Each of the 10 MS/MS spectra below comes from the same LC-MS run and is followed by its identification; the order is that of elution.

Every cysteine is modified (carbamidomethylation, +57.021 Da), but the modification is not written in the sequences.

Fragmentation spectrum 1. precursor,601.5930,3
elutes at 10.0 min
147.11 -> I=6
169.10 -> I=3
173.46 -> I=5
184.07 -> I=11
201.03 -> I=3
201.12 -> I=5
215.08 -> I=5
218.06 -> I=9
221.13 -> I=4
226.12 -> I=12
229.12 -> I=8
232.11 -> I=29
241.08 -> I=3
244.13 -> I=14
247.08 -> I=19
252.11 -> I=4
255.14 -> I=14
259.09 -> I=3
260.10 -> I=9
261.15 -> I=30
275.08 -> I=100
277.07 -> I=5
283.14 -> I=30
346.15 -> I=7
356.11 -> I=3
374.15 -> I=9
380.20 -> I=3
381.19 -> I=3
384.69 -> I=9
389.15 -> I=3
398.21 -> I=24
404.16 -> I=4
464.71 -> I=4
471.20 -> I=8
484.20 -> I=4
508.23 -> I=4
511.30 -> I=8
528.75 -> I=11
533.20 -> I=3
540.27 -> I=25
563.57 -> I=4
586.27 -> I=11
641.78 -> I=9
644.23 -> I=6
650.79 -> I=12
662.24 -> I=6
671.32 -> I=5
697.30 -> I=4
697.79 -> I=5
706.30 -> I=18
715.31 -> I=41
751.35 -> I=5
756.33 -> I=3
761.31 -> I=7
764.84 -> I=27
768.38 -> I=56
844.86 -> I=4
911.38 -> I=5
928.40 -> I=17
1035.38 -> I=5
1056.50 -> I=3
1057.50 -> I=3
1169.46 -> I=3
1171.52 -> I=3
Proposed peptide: GGCVEEDKCPCIHNK - 0.99
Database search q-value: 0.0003
Observed mass: 1801.757 Da
Fragment ions: 147.11 y1, 261.15 y2, 398.21 y3, 511.30 y4, 671.32 y5, 768.38 y6, 384.69 y6++, 928.40 y7, 464.71 y7++, 1056.50 y8, 528.75 y8++, 1171.52 y9, 586.27 y9++, 650.79 y10++, 715.31 y11++, 764.84 y12++, 844.86 y13++, 563.57 y13+++, 275.08 b3, 374.15 b4, 1035.38 b9, 244.13 y2-NH3, 380.20 y3-H2O, 381.19 y3-NH3, 751.35 y6-NH3, 911.38 y7-NH3, 641.78 y10-H2O++, 706.30 y11-H2O++, 756.33 y12-NH3++, 247.08 a3, 346.15 a4, 201.12 internal VE-CO, 218.06 internal GC, 229.12 internal VE, 232.11 internal CV-CO, 241.08 internal EE-H2O, 252.11 internal HN, 259.09 internal EE, 260.10 internal CV, 389.15 internal CVE, 404.16 internal DKC, 508.23 internal PCIH, 533.20 internal EDKC, 1057.50 y8 isotope

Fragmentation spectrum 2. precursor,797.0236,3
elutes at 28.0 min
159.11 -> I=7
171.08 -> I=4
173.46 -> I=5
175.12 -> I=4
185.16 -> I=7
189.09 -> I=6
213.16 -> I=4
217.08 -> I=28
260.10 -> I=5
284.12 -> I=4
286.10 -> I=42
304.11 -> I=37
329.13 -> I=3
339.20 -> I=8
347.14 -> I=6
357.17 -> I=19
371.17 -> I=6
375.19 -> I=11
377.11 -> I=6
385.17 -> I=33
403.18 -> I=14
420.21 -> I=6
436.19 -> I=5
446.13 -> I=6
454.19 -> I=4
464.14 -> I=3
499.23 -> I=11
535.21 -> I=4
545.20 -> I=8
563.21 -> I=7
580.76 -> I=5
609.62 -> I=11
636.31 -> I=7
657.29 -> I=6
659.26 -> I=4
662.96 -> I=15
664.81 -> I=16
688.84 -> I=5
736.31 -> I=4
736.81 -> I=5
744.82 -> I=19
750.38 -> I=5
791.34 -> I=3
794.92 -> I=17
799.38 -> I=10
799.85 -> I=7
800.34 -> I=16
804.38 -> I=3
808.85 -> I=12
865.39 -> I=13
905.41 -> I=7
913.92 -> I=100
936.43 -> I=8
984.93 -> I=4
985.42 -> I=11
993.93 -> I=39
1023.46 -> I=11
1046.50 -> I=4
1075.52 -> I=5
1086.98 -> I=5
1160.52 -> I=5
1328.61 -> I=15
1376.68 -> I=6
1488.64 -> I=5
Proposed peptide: TDSVCPLQCPAHSHYSICTR - 0.99
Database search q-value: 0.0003
Observed mass: 2388.049 Da
Fragment ions: 175.12 y1, 436.19 y3, 636.31 y5, 936.43 y7, 1023.46 y8, 1160.52 y9, 580.76 y9++, 1328.61 y11, 664.81 y11++, 1488.64 y12, 744.82 y12++, 808.85 y13++, 865.39 y14++, 913.92 y15++, 993.93 y16++, 1086.98 y18++, 217.08 b2, 304.11 b3, 403.18 b4, 563.21 b5, 736.31 y12-NH3++, 799.85 y13-H2O++, 800.34 y13-NH3++, 905.41 y15-NH3++, 984.93 y16-H2O++, 985.42 y16-NH3++, 286.10 b3-H2O, 385.17 b4-H2O, 545.20 b5-H2O, 189.09 a2, 375.19 a4, 535.21 a5, 791.34 p-NH3+++, 260.10 internal VC, 329.13 internal CPA, 339.20 internal PLQ, 347.14 internal SVC, 371.17 internal CPL, 499.23 internal CPLQ, 736.81 y12-NH3++ isotope

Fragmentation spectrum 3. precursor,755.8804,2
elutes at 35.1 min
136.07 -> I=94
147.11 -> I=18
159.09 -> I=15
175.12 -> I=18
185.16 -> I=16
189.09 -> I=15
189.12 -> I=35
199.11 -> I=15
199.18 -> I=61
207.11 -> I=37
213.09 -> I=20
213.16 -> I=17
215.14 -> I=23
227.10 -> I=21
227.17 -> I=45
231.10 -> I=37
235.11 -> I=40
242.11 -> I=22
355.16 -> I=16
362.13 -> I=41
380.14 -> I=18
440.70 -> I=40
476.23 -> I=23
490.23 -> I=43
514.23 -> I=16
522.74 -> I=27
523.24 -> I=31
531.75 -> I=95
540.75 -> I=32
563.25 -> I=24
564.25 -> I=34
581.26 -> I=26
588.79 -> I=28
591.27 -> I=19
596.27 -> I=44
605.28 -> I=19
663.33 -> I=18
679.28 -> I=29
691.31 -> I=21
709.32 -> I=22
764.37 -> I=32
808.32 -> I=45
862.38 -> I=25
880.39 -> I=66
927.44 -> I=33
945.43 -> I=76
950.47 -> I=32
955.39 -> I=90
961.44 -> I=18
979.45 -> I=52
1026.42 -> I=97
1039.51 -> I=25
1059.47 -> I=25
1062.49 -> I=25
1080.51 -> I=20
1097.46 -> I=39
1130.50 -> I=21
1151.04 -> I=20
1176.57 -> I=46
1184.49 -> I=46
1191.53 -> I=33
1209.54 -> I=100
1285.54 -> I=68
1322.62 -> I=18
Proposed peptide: EGGHTVGAGNVTEIVA - 0.90
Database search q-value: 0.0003
Observed mass: 1509.746 Da
Fragment ions: 189.12 y2, 581.26 b6, 709.32 b8, 880.39 b10, 440.70 b10++, 979.45 b11, 490.23 b11++, 1080.51 b12, 540.75 b12++, 1209.54 b13, 605.28 b13++, 1322.62 b14, 563.25 b6-H2O, 691.31 b8-H2O, 862.38 b10-H2O, 961.44 b11-H2O, 1062.49 b12-H2O, 531.75 b12-H2O++, 1191.53 b13-H2O, 596.27 b13-H2O++
Probable second peptide in the scan: LLTSAAFEDCQTR (2+, m/z 756.36): 175.12 y1, 227.17 b2, 564.25 y4, 679.28 y5, 808.32 y6, 955.39 y7, 1026.42 y8, 1097.46 y9, 1184.49 y10, 1285.54 y11

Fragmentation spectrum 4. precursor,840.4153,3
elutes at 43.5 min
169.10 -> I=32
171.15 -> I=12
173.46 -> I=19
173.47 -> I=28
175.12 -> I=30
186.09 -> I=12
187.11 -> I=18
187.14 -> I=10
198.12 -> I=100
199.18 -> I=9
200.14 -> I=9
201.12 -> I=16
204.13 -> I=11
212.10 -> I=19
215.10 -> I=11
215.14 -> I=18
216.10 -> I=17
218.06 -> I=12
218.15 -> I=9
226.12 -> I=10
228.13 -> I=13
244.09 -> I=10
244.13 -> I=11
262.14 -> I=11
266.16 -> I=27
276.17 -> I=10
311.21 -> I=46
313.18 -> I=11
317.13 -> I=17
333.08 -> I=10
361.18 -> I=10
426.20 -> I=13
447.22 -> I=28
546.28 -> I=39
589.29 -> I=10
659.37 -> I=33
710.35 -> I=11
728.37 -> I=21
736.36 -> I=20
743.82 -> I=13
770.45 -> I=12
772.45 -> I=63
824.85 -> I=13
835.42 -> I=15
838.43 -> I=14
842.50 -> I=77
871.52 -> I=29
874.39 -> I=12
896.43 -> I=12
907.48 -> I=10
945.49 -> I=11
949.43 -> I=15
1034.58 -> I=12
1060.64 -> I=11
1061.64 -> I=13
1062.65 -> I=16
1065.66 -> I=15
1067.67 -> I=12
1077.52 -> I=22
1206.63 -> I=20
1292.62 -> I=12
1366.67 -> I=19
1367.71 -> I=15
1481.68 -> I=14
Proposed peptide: HKPTYTPNVDCGDYVIIVNADK - 0.99
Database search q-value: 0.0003
Observed mass: 2518.224 Da
Fragment ions: 262.14 y2, 447.22 y4, 546.28 y5, 659.37 y6, 772.45 y7, 871.52 y8, 1034.58 y9, 1206.63 y11, 1366.67 y12, 1481.68 y13, 896.43 y16++, 266.16 b2, 728.37 b6, 824.85 b14++, 874.39 b15++, 244.13 y2-H2O, 710.35 b6-H2O, 333.08 internal DCG, 426.20 internal PNVD

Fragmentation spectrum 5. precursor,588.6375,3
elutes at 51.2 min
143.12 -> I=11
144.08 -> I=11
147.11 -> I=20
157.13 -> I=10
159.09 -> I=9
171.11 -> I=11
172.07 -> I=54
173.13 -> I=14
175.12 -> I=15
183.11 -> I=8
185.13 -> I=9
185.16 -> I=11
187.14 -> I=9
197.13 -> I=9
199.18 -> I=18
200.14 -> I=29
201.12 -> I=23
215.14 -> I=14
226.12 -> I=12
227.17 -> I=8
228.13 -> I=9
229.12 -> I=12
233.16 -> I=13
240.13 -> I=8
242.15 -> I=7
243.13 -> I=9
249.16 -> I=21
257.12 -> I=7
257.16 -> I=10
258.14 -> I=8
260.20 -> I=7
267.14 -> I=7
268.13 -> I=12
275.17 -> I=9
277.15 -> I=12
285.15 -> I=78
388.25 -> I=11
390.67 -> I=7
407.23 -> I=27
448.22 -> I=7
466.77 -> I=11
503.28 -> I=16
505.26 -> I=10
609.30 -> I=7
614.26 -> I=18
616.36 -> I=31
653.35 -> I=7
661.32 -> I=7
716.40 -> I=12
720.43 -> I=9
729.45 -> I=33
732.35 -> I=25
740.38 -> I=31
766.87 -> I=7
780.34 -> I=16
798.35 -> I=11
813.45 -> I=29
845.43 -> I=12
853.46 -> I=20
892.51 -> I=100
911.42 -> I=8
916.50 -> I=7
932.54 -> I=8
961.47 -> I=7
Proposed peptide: HNFSAGPSILSEYTIK - 0.90
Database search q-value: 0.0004
Observed mass: 1762.891 Da
Fragment ions: 147.11 y1, 260.20 y2, 653.35 y5, 740.38 y6, 853.46 y7, 614.26 b6, 798.35 b8, 911.42 b9, 780.34 b8-H2O, 390.67 b8-H2O++
Probable second peptide in the scan: NGIYIIDLQK (2+, m/z 588.83): 172.07 b2, 275.17 y2, 285.15 b3, 388.25 y3, 448.22 b4, 503.28 y4, 616.36 y5, 729.45 y6, 892.51 y7

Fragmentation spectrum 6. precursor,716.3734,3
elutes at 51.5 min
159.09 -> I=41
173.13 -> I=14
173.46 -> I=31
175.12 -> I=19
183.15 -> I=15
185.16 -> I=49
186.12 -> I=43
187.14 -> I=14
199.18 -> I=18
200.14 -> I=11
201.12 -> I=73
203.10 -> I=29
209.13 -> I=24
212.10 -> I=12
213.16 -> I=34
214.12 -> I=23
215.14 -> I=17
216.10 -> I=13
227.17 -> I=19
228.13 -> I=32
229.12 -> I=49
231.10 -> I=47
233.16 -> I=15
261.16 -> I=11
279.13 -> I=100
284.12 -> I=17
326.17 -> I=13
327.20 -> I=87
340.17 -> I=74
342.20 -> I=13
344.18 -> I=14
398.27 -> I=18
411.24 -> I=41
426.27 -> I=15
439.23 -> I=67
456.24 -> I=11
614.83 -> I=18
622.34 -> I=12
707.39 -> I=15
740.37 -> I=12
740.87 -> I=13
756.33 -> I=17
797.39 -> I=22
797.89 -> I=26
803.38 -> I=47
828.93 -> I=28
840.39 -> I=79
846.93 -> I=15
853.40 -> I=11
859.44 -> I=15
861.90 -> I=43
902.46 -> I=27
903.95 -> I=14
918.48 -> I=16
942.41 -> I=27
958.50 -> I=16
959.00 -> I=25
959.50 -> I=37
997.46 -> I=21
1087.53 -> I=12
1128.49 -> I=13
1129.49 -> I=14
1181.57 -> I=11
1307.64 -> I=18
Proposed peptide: TELFNEGIRPAVDSGLSVSR - 0.90
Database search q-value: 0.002
Observed mass: 2146.098 Da
Fragment ions: 175.12 y1, 622.34 y12++, 707.39 y14++, 828.93 y16++, 902.46 y17++, 959.00 y18++, 231.10 b2, 344.18 b3, 803.38 y8-NH3, 326.17 b3-H2O, 203.10 a2, 959.50 y18++ isotope

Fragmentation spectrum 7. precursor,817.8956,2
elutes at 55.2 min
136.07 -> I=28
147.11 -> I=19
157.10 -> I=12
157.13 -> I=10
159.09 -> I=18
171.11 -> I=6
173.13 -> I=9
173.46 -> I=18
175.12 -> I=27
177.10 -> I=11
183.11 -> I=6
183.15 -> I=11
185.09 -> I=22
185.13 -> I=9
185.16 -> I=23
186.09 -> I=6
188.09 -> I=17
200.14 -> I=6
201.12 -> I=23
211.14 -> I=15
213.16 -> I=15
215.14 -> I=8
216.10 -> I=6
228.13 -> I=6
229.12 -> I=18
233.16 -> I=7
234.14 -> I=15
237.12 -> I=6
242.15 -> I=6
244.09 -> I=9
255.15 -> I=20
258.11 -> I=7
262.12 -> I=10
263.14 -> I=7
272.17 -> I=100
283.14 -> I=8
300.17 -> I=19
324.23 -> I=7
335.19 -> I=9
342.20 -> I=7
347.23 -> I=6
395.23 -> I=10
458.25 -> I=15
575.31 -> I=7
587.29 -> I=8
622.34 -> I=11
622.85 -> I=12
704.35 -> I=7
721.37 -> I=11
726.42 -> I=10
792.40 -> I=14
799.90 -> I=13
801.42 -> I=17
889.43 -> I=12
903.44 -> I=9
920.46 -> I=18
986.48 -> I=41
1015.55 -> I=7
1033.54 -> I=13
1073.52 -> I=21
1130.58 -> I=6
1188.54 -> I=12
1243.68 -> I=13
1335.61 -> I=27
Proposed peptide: FNNEDTITIEPWR - 0.90
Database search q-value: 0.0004
Observed mass: 1633.777 Da
Fragment ions: 175.12 y1, 458.25 y3, 587.29 y4, 801.42 y6, 1015.55 y8, 1130.58 y9, 262.12 b2, 159.09 Imm-W

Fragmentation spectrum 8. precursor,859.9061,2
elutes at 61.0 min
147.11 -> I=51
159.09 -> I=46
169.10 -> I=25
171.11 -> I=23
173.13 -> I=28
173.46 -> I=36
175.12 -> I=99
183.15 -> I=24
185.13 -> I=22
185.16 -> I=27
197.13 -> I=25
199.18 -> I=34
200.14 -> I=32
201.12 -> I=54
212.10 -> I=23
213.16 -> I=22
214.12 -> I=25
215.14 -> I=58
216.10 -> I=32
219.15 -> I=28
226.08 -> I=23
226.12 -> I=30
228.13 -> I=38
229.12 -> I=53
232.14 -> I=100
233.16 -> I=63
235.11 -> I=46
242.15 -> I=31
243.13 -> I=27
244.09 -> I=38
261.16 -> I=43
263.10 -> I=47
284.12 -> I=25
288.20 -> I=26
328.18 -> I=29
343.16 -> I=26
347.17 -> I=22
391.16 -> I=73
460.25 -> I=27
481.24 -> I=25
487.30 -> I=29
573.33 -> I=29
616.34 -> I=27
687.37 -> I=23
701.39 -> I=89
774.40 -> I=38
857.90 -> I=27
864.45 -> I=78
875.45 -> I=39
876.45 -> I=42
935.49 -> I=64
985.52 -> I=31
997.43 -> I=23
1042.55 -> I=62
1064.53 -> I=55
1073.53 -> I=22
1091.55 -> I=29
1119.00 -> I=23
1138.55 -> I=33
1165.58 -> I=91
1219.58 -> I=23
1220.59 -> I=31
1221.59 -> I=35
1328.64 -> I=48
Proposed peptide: FDQYTEAYGALLDGR - 0.99
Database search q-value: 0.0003
Observed mass: 1717.798 Da
Fragment ions: 175.12 y1, 232.14 y2, 347.17 y3, 460.25 y4, 573.33 y5, 701.39 y7, 864.45 y8, 935.49 y9, 1064.53 y10, 1165.58 y11, 1328.64 y12, 263.10 b2, 391.16 b3, 235.11 a2, 242.15 internal GAL

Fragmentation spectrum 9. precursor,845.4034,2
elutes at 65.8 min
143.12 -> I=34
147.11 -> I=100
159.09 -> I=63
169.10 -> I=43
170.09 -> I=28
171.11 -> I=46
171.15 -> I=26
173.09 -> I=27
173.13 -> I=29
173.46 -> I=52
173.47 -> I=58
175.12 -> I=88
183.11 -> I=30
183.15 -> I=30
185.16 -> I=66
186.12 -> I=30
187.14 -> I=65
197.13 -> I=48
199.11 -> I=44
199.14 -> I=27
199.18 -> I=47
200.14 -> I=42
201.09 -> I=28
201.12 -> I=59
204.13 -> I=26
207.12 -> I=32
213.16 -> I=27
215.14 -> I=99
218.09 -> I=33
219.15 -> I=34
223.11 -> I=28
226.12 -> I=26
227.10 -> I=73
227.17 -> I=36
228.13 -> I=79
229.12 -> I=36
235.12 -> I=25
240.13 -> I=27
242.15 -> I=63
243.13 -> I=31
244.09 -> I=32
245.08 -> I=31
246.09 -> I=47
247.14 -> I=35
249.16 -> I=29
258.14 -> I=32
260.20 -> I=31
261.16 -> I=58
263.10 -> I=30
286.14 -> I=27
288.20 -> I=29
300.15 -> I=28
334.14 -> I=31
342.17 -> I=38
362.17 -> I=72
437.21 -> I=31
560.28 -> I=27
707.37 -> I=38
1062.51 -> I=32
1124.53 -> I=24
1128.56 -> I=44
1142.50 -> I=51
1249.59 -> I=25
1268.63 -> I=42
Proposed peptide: ITSNM[+15.9949]FCLGFLEGGK - 0.90
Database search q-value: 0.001
Observed mass: 1688.792 Da
Fragment ions: 147.11 y1, 204.13 y2, 261.16 y3, 707.37 y7, 215.14 b2, 186.12 y2-H2O, 197.13 b2-H2O, 187.14 a2

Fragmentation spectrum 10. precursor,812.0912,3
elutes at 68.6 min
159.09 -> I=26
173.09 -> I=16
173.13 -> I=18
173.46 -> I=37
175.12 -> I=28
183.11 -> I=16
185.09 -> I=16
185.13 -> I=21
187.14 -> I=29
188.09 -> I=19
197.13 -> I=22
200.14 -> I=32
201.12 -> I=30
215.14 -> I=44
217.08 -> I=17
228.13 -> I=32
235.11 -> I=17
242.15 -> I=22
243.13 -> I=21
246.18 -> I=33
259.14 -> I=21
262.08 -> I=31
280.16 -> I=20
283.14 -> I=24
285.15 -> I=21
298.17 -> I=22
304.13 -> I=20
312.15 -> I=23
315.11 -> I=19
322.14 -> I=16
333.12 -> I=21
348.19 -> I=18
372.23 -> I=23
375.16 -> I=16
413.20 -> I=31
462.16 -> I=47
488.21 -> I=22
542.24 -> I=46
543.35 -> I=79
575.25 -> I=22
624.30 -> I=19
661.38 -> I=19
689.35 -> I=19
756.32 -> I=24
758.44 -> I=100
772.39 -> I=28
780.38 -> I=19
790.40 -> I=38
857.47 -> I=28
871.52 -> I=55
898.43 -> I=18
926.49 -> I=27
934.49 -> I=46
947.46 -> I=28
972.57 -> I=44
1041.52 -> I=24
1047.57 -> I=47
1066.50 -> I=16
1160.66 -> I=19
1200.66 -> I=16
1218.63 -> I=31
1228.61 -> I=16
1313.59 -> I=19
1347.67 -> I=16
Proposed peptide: QVGYGIATPSIEDMTLSQPTVVK - 0.99
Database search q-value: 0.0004
Observed mass: 2433.252 Da
Fragment ions: 246.18 y2, 173.13 y3++, 543.35 y5, 758.44 y7, 871.52 y8, 972.57 y9, 1218.63 y11, 1347.67 y12, 228.13 b2, 285.15 b3, 689.35 b7, 790.40 b8, 215.14 y4-NH3++, 488.21 b5-NH3, 772.39 b8-H2O, 200.14 a2, 242.15 internal GIA, 280.16 internal PSI-H2O, 298.17 internal PSI, 542.24 internal PSIED

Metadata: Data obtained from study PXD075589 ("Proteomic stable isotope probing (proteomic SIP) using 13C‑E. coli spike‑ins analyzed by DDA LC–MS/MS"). Conditions of this sample: organism: mouse gut microbiome with Escherichia coli spike-in; material: feces peptides spiked with E. coli peptides; treatment: 13C-labeled E. coli peptide spike-in; dose: 50 atom% 13C. Proteins were cut into peptides with trypsin. Recorded with HCD fragmentation (instrument: Orbitrap Fusion).